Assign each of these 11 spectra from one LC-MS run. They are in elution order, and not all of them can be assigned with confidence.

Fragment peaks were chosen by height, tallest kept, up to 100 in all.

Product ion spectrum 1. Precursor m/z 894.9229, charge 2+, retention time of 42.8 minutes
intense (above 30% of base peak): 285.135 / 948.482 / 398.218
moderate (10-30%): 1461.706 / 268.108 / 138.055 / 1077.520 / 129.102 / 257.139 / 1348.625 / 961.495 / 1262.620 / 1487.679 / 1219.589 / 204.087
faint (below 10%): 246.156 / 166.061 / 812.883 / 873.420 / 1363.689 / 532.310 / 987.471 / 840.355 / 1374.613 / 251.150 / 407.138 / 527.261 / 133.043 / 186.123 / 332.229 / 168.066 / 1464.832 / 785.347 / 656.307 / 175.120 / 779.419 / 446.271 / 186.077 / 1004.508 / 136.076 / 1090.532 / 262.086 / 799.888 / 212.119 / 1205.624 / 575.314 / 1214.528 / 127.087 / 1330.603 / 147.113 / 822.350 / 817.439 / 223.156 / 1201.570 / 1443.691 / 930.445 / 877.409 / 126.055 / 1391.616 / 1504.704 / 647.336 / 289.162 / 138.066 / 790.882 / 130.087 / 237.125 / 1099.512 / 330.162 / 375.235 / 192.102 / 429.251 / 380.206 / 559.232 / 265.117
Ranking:
1. FHLEEEGSGLDEAGK[+43.0058]K, 0.70
2. another sequence or form, 0.30
Fragment matches: [(147.113, "y1"), (375.235, "y3"), (446.271, "y4"), (575.314, "y5"), (1004.508, "y10"), (1391.616, "y13"), (1504.704, "y14"), (285.135, "b2"), (398.218, "b3"), (527.261, "b4"), (656.307, "b5"), (785.347, "b6"), (1099.512, "b10"), (1214.528, "b11"), (129.102, "y1-H2O"), (130.087, "y1-NH3"), (429.251, "y4-NH3"), (930.445, "y9-NH3"), (987.471, "y10-NH3"), (1374.613, "y13-NH3"), (1487.679, "y14-NH3"), (812.883, "y15-NH3^2"), (380.206, "b3-H2O"), (257.139, "a2")]

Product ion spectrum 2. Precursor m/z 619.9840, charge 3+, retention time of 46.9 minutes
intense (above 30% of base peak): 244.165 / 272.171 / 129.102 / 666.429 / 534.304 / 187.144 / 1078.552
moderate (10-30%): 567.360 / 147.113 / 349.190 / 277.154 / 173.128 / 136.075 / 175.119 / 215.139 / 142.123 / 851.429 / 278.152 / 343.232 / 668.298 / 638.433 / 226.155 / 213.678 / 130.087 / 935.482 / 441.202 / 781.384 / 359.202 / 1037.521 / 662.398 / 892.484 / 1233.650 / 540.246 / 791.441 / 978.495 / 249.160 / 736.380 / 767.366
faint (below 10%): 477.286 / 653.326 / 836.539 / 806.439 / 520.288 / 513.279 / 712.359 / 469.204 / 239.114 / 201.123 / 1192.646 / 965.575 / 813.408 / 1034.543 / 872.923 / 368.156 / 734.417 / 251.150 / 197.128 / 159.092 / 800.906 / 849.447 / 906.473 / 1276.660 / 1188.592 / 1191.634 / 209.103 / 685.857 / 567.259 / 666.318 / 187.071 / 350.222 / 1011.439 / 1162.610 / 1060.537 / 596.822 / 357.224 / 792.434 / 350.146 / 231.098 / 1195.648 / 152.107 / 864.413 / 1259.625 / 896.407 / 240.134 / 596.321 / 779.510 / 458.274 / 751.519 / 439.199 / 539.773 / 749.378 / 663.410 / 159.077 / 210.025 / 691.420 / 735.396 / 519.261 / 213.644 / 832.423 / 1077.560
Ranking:
1. ITETHAQVEDTLK[+43.0058]AMK, 0.55
2. another sequence or form, 0.45
Fragment matches: [(147.113, "y1"), (278.152, "y2"), (349.190, "y3"), (520.288, "y4"), (734.417, "y6"), (849.447, "y7"), (978.495, "y8"), (1077.560, "y9"), (1276.660, "y11"), (872.923, "y15^2"), (215.139, "b2"), (653.326, "b6"), (781.384, "b7"), (129.102, "y1-H2O"), (130.087, "y1-NH3"), (359.202, "y6-NH3^2"), (832.423, "y7-NH3"), (1060.537, "y9-NH3"), (1188.592, "y10-NH3"), (1259.625, "y11-NH3"), (749.378, "y13-NH3^2"), (813.408, "y14-H2O^2"), (864.413, "y15-NH3^2"), (197.128, "b2-H2O"), (187.144, "a2"), (350.146, "int(ETH-H2O)"), (368.156, "int(ETH)"), (469.204, "int(TETH)")]

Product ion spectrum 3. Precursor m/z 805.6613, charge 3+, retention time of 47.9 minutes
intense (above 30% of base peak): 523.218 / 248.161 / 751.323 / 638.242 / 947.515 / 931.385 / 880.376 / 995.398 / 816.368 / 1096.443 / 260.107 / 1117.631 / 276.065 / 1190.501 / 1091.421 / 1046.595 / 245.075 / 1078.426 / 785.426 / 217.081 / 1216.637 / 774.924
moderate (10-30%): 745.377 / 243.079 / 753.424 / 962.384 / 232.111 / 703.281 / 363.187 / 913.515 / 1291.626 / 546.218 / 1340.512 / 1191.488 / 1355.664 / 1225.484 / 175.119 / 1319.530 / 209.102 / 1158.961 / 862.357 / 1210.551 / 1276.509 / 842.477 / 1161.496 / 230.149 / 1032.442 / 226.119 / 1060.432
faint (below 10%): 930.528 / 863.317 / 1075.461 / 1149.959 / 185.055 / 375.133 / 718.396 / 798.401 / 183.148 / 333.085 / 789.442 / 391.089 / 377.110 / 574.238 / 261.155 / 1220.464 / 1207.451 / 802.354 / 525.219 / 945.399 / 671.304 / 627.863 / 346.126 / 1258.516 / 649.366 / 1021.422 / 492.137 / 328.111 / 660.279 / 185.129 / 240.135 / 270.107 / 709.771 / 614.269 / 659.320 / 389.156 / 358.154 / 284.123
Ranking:
1. VC[+57.0215]N[+0.9840]GVRDC[+57.0215]LDETDELDC[+57.0215]DTK, 0.90
Theoretical neutral mass: 2413.9672 Da; Error: -2.1 ppm
Fragment matches: [(248.161, "y2"), (363.187, "y3"), (523.218, "y4"), (638.242, "y5"), (751.323, "y6"), (880.376, "y7"), (995.398, "y8"), (1096.443, "y9"), (1225.484, "y10"), (1340.512, "y11"), (1078.426, "y18^2"), (260.107, "b2"), (375.133, "b3"), (802.354, "b7"), (962.384, "b8"), (1075.461, "b9"), (1190.501, "b10"), (1319.530, "b11"), (660.279, "b11^2"), (230.149, "y2-H2O"), (862.357, "y7-H2O"), (1149.959, "y19-NH3^2"), (232.111, "a2"), (217.081, "int(TD)"), (245.075, "int(DE)"), (276.065, "int(C[+57.0215]N[+0.9840])"), (328.111, "int(DET-H2O)"), (333.085, "int(C[+57.0215]N[+0.9840]G)"), (346.126, "int(DET)"), (377.110, "int(C[+57.0215]DT)"), (391.089, "int(DC[+57.0215]D)"), (492.137, "int(DC[+57.0215]DT)")]

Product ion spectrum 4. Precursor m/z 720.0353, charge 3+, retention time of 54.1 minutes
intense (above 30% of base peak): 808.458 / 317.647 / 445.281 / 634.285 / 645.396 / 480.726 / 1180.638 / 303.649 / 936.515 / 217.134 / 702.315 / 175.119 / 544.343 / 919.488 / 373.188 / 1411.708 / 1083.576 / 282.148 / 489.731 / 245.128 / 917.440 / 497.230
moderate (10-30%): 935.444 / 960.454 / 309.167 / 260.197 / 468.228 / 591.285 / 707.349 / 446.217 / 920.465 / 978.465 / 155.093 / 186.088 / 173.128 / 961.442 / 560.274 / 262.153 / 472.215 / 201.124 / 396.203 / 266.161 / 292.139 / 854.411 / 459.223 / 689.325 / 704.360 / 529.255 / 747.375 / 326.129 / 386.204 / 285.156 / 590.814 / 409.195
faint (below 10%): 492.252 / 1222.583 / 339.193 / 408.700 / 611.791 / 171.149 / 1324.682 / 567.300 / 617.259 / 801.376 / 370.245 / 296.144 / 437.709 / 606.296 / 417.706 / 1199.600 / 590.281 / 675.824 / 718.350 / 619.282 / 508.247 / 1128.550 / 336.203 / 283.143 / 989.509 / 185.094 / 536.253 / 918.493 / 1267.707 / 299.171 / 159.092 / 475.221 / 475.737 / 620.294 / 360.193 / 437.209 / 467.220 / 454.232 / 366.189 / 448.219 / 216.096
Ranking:
1. HK[+43.0058]GMHISGSPFQYTVGQLK, 0.80
2. [+43.0058]-HKGMHISGSPFQYTVGQLK, 0.10
Source protein: Filamin-A (DPMN_032751, A0A9D4RKE0); Location: 425-443
Fragment matches under the best match: [(260.197, "y2"), (445.281, "y4"), (544.343, "y5"), (645.396, "y6"), (808.458, "y7"), (936.515, "y8"), (1083.576, "y9"), (1180.638, "y10"), (590.814, "y10^2"), (1324.682, "y12"), (1411.708, "y13"), (309.167, "b2"), (366.189, "b3"), (497.230, "b4"), (634.285, "b5"), (317.647, "b5^2"), (747.375, "b6"), (417.706, "b7^2"), (446.217, "b8^2"), (978.465, "b9"), (489.731, "b9^2"), (1222.583, "b11"), (611.791, "b11^2"), (675.824, "b12^2"), (370.245, "y3-H2O"), (918.493, "y8-H2O"), (919.488, "y8-NH3"), (292.139, "b2-NH3"), (617.259, "b5-NH3"), (408.700, "b7-H2O^2"), (409.195, "b7-NH3^2"), (437.209, "b8-H2O^2"), (437.709, "b8-NH3^2"), (960.454, "b9-H2O"), (961.442, "b9-NH3"), (480.726, "b9-H2O^2"), (529.255, "b10-H2O^2"), (606.296, "a5"), (173.128, "int(IS-CO)"), (185.094, "int(SP)"), (186.088, "int(GQ)"), (201.124, "int(IS)"), (217.134, "int(PF-CO)"), (245.128, "int(PF)"), (285.156, "int(VGQ)"), (299.171, "int(GQL)"), (326.129, "int(GMH)"), (373.188, "int(PFQ)"), (386.204, "int(TVGQ)"), (536.253, "int(PFQY)")]

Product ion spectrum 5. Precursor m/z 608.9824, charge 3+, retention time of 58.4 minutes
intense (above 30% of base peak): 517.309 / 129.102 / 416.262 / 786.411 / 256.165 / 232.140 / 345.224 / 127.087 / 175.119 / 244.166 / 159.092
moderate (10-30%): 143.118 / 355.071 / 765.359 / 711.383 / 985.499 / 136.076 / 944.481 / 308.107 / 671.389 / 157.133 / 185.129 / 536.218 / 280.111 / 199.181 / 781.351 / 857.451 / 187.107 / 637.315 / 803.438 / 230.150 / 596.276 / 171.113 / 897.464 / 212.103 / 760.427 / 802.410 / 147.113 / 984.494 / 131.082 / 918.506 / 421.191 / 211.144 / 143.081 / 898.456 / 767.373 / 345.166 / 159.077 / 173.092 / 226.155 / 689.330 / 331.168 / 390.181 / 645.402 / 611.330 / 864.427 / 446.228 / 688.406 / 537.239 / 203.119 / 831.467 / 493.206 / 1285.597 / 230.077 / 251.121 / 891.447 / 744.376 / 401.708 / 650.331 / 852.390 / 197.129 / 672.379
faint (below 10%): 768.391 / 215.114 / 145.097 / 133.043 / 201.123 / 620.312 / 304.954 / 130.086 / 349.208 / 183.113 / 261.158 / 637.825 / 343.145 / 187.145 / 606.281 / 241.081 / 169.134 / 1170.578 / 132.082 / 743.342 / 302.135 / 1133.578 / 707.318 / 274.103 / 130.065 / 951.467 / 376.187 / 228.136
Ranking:
1. TKC[+57.0215]FLDVSADK[+43.0058]TALGR, 0.90
Theoretical neutral mass: 1823.9200 Da; Error: +2.9 ppm; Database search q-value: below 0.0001; Source protein: Peptidyl-prolyl cis-trans isomerase (DPMN_034982, A0A9D4RLG6); Location: 4-19
Fragment matches: [(175.119, "y1"), (232.140, "y2"), (345.224, "y3"), (416.262, "y4"), (517.309, "y5"), (688.406, "y6"), (803.438, "y7"), (230.150, "b2"), (390.181, "b3"), (650.331, "b5"), (765.359, "b6"), (864.427, "b7"), (951.467, "b8"), (215.114, "y2-NH3"), (671.389, "y6-NH3"), (786.411, "y7-NH3"), (857.451, "y8-NH3"), (944.481, "y9-NH3"), (274.103, "int(SAD)"), (302.135, "int(DVS)"), (376.187, "int(FLD)"), (421.191, "int(C[+57.0215]FL)"), (536.218, "int(C[+57.0215]FLD)"), (133.043, "Imm-C(cam)")]

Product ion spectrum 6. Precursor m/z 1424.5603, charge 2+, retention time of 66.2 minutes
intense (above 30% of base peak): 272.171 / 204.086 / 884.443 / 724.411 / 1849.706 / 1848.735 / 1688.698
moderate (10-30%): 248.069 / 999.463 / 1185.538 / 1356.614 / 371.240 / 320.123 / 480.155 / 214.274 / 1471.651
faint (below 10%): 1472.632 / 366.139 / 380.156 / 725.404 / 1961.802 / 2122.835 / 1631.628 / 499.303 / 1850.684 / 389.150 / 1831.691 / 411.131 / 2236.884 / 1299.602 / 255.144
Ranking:
1. SC[+57.0215]YSIDC[+57.0215]IC[+57.0215]GC[+57.0215]DGNWDC[+57.0215]PQQVPR with an M+1 precursor, 0.99
Theoretical neutral mass: 2846.0975 Da; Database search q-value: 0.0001; Source protein: Uncharacterized protein (DPMN_031324, A0A9D4RH80); Location: 2576-2598
Fragment matches: [(272.171, "y2"), (371.240, "y3"), (499.303, "y4"), (724.411, "y6"), (884.443, "y7"), (999.463, "y8"), (1185.538, "y9"), (1299.602, "y10"), (1356.614, "y11"), (1471.651, "y12"), (1688.698, "y14"), (1848.735, "y15"), (1961.802, "y16"), (2236.884, "y18"), (248.069, "b2"), (411.131, "b3"), (255.144, "y2-NH3"), (1831.691, "y15-NH3"), (480.155, "b4-H2O"), (389.150, "int(IDC[+57.0215])")]

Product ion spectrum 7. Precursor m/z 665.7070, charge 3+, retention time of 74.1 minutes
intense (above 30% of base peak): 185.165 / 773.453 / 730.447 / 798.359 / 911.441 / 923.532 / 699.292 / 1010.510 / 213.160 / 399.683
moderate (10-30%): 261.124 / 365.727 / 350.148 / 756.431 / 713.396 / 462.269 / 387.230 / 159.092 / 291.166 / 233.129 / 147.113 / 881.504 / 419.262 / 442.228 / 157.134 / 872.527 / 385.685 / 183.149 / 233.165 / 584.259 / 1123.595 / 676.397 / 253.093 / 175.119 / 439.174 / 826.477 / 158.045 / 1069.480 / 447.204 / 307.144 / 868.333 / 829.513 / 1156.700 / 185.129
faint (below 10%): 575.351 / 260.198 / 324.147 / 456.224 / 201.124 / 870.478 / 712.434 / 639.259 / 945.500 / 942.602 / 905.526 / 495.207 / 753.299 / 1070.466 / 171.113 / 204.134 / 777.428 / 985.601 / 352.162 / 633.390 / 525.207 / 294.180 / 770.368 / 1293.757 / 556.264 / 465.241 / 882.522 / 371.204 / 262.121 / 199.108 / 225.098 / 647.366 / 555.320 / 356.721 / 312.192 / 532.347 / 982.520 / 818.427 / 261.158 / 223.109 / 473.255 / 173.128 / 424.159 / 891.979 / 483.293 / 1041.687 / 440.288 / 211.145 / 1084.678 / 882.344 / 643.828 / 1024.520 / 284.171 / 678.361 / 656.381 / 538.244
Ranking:
1. VLPYWHDVIVPTIK[+43.0058]SGK, 0.90
Theoretical neutral mass: 1994.0989 Da; Error: +0.1 ppm; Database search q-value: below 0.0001; Source protein: Phosphoglycerate mutase (DPMN_164016, A0A9D4ESX3); Location: 162-178
Fragment matches: [(147.113, "y1"), (204.134, "y2"), (291.166, "y3"), (462.269, "y4"), (575.351, "y5"), (676.397, "y6"), (773.453, "y7"), (387.230, "y7^2"), (872.527, "y8"), (985.601, "y9"), (1084.678, "y10"), (891.979, "y15^2"), (213.160, "b2"), (911.441, "b7"), (456.224, "b7^2"), (1010.510, "b8"), (1123.595, "b9"), (756.431, "y7-NH3"), (185.165, "a2"), (982.520, "a8"), (294.180, "int(PTI-H2O)"), (312.192, "int(PTI)"), (352.162, "int(HDV)"), (439.174, "int(WHD)"), (447.204, "int(PYW)"), (483.293, "int(PTIK[+43.0058])"), (538.244, "int(WHDV)"), (584.259, "int(PYWH)"), (699.292, "int(PYWHD)"), (798.359, "int(PYWHDV)"), (159.092, "Imm-W")]

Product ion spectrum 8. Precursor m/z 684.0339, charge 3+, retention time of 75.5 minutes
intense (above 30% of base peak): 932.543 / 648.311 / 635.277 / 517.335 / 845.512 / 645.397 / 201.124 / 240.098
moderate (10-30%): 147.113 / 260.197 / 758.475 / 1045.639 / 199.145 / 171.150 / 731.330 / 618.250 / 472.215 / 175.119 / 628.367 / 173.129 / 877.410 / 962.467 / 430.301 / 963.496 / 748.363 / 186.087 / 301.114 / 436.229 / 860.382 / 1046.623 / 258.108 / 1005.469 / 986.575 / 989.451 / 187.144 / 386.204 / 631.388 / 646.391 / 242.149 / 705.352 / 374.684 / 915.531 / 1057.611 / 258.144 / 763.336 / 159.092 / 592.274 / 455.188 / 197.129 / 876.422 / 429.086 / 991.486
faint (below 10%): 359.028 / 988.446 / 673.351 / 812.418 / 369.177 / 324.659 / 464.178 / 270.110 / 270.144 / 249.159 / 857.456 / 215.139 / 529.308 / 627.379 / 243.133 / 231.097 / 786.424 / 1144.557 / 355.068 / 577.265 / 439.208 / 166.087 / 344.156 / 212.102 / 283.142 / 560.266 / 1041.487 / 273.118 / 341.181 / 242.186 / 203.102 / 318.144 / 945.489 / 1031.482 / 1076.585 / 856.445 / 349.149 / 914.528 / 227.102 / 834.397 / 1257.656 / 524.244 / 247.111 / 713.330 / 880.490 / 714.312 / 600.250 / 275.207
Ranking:
1. [+43.0058]-KDGQYLEQISSIQSGIIK, 0.85
2. another sequence or form, 0.15
Theoretical neutral mass: 2049.0742 Da; Error: +2.7 ppm; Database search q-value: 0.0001; Source protein: Uncharacterized protein (DPMN_187041, A0A9D4I8P9); Location: 407-424
Fragment matches: [(147.113, "y1"), (260.197, "y2"), (187.144, "y3^2"), (430.301, "y4"), (517.335, "y5"), (645.397, "y6"), (758.475, "y7"), (845.512, "y8"), (932.543, "y9"), (1045.639, "y10"), (344.156, "b3"), (472.215, "b4"), (635.277, "b5"), (318.144, "b5^2"), (748.363, "b6"), (374.684, "b6^2"), (877.410, "b7"), (439.208, "b7^2"), (1005.469, "b8"), (242.186, "y2-H2O"), (627.379, "y6-H2O"), (628.367, "y6-NH3"), (914.528, "y9-H2O"), (915.531, "y9-NH3"), (270.110, "b2-NH3"), (455.188, "b4-NH3"), (618.250, "b5-NH3"), (731.330, "b6-NH3"), (860.382, "b7-NH3"), (988.446, "b8-NH3"), (173.129, "int(IS-CO)"), (186.087, "int(GQ)"), (201.124, "int(IS)"), (215.139, "int(LE-CO)"), (240.098, "int(EQ-H2O)"), (242.149, "int(QI)"), (243.133, "int(LE)"), (258.108, "int(EQ)"), (258.144, "int(SGI)"), (273.118, "int(QSG)"), (301.114, "int(DGQ)"), (349.149, "int(GQY)"), (386.204, "int(IQSG)"), (464.178, "int(DGQY)"), (989.451, "b8-NH3 isotope")]

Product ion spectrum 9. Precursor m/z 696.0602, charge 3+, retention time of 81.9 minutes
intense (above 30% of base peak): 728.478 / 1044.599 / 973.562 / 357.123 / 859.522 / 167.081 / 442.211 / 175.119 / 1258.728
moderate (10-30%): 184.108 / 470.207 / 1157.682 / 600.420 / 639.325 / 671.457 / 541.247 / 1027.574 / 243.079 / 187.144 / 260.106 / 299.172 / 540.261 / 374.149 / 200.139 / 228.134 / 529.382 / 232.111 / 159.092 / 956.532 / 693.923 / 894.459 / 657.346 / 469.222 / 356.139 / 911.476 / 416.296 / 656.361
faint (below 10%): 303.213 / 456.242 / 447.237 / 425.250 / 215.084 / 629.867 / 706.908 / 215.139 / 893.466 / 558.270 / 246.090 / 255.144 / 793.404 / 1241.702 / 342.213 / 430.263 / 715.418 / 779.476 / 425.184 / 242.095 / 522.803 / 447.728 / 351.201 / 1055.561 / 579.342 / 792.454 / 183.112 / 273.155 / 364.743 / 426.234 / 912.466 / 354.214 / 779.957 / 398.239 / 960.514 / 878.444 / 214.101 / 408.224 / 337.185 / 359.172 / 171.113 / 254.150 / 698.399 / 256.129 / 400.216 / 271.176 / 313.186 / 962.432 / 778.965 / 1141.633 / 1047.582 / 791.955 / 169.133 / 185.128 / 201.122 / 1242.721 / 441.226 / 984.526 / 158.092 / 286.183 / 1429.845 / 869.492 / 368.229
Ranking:
1. QMNIAVK[+43.0058]TIANMGAALIKR, 0.90
Theoretical neutral mass: 2085.1551 Da; Error: +1.8 ppm; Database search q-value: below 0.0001; Source protein: Vitellogenin domain-containing protein (DPMN_192633, A0A9D4BFA6); Location: 510-528
Fragment matches: [(175.119, "y1"), (303.213, "y2"), (416.296, "y3"), (529.382, "y4"), (600.420, "y5"), (671.457, "y6"), (728.478, "y7"), (364.743, "y7^2"), (859.522, "y8"), (430.263, "y8^2"), (973.562, "y9"), (1044.599, "y10"), (522.803, "y10^2"), (1157.682, "y11"), (579.342, "y11^2"), (1258.728, "y12"), (629.867, "y12^2"), (715.418, "y13^2"), (260.106, "b2"), (374.149, "b3"), (558.270, "b5"), (956.532, "b18^2"), (158.092, "y1-NH3"), (200.139, "y3-NH3^2"), (1027.574, "y10-NH3"), (1241.702, "y12-NH3"), (706.908, "y13-NH3^2"), (791.955, "y15-NH3^2"), (242.095, "b2-H2O"), (243.079, "b2-NH3"), (356.139, "b3-H2O"), (357.123, "b3-NH3"), (469.222, "b4-H2O"), (470.207, "b4-NH3"), (540.261, "b5-H2O"), (541.247, "b5-NH3"), (639.325, "b6-H2O"), (911.476, "b8-H2O"), (912.466, "b8-NH3"), (456.242, "b8-H2O^2"), (232.111, "a2"), (171.113, "int(AV)"), (185.128, "int(IA)"), (187.144, "int(TI-CO)"), (215.139, "int(TI)"), (228.134, "int(NI)"), (246.090, "int(MN)"), (255.144, "int(K[+43.0058]T-H2O)"), (271.176, "int(VK[+43.0058])"), (273.155, "int(K[+43.0058]T)"), (299.172, "int(NIA)"), (313.186, "int(GAAL)"), (342.213, "int(AVK[+43.0058])"), (359.172, "int(MNI)"), (398.239, "int(NIAV)"), (400.216, "int(TIAN)")]

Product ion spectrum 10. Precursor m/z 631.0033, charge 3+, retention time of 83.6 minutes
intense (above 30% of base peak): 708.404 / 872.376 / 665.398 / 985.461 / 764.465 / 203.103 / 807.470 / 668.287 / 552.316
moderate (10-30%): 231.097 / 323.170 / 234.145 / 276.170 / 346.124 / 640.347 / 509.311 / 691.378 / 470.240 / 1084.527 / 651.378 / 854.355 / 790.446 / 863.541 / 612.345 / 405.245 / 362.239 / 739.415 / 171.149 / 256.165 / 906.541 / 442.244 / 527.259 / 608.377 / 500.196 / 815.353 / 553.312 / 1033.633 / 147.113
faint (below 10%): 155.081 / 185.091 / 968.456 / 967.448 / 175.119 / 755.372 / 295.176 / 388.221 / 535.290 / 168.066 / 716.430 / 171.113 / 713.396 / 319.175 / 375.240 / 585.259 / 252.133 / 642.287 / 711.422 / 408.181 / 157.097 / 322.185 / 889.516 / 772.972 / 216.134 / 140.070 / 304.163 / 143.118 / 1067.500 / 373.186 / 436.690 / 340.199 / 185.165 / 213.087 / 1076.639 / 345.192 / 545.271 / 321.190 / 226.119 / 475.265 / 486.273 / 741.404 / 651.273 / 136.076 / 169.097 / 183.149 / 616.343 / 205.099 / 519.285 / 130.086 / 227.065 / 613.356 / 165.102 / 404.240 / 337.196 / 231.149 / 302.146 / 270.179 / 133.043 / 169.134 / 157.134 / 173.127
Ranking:
1. TEDPGPAFGLVVGVFK[+43.0058]SK, 0.90
Theoretical neutral mass: 1889.9887 Da; Error: -0.3 ppm; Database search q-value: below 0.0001; Source protein: Alpha-2-macroglobulin (DPMN_107739, A0A9D4K7I7); Location: 1472-1489
Fragment matches: [(147.113, "y1"), (234.145, "y2"), (405.245, "y3"), (552.316, "y4"), (651.378, "y5"), (708.404, "y6"), (807.470, "y7"), (404.240, "y7^2"), (906.541, "y8"), (1076.639, "y10"), (231.097, "b2"), (346.124, "b3"), (500.196, "b5"), (668.287, "b7"), (815.353, "b8"), (872.376, "b9"), (985.461, "b10"), (1084.527, "b11"), (130.086, "y1-NH3"), (216.134, "y2-H2O"), (388.221, "y3-NH3"), (535.290, "y4-NH3"), (691.378, "y6-NH3"), (790.446, "y7-NH3"), (889.516, "y8-NH3"), (213.087, "b2-H2O"), (967.448, "b10-H2O"), (203.103, "a2"), (143.118, "int(GL-CO)"), (155.081, "int(PG)"), (157.097, "int(VG)"), (169.097, "int(PA)"), (171.113, "int(GL)"), (205.099, "int(FG)"), (226.119, "int(GPA)"), (252.133, "int(PGP)"), (256.165, "int(VVG)"), (270.179, "int(GLV)"), (304.163, "int(GVF)"), (319.175, "int(FK[+43.0058])"), (323.170, "int(PGPA)"), (373.186, "int(GPAF)"), (470.240, "int(PGPAF)"), (475.265, "int(GVFK[+43.0058])"), (486.273, "int(PAFGL)"), (527.259, "int(PGPAFG)"), (968.456, "b10-H2O isotope")]

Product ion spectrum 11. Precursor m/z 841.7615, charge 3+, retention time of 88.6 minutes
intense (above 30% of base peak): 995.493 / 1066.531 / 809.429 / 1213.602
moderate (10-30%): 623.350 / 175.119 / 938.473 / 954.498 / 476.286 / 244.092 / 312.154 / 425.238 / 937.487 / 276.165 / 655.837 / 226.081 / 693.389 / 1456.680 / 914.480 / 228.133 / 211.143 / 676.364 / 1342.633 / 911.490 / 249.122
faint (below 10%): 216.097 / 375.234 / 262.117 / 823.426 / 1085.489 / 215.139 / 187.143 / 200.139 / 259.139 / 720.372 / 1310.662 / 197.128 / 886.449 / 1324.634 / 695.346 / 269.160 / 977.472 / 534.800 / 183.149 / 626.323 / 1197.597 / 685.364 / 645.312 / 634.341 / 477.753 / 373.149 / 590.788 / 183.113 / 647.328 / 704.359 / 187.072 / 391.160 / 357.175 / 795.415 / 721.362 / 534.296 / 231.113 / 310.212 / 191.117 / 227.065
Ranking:
1. IPVDPK[+43.0058]FNINEFAGEWFTVTR, 0.90
Theoretical neutral mass: 2522.2594 Da; Error: +1.3 ppm; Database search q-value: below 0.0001; Source protein: Uncharacterized protein (DPMN_145644, A0A9D4J1D9); Location: 64-84
Fragment matches: [(175.119, "y1"), (276.165, "y2"), (375.234, "y3"), (476.286, "y4"), (623.350, "y5"), (809.429, "y6"), (938.473, "y7"), (995.493, "y8"), (1066.531, "y9"), (1213.602, "y10"), (1342.633, "y11"), (1456.680, "y12"), (211.143, "b2"), (310.212, "b3"), (425.238, "b4"), (693.389, "b6"), (954.498, "b8"), (477.753, "b8^2"), (534.296, "b9^2"), (1310.662, "b11"), (655.837, "b11^2"), (259.139, "y2-NH3"), (977.472, "y8-H2O"), (1324.634, "y11-H2O"), (676.364, "b6-NH3"), (823.426, "b7-NH3"), (937.487, "b8-NH3"), (647.328, "b11-NH3^2"), (720.372, "b12-H2O^2"), (183.149, "a2"), (187.072, "int(GE)"), (197.128, "int(PV)"), (200.139, "int(NI-CO)"), (216.097, "int(NE-CO)"), (226.081, "int(NE-H2O)"), (228.133, "int(NI)"), (231.113, "int(FT-H2O)"), (244.092, "int(NE)"), (249.122, "int(FT)"), (262.117, "int(FN)"), (269.160, "int(PK[+43.0058])"), (312.154, "int(PVD)"), (357.175, "int(INE)"), (373.149, "int(GEW)"), (391.160, "int(NEF)")]

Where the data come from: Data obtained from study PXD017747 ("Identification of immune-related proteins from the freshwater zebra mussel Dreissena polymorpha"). Sample organism: Dreissena polymorpha. Digested with trypsin. The instrument in this experiment was Q Exactive HF.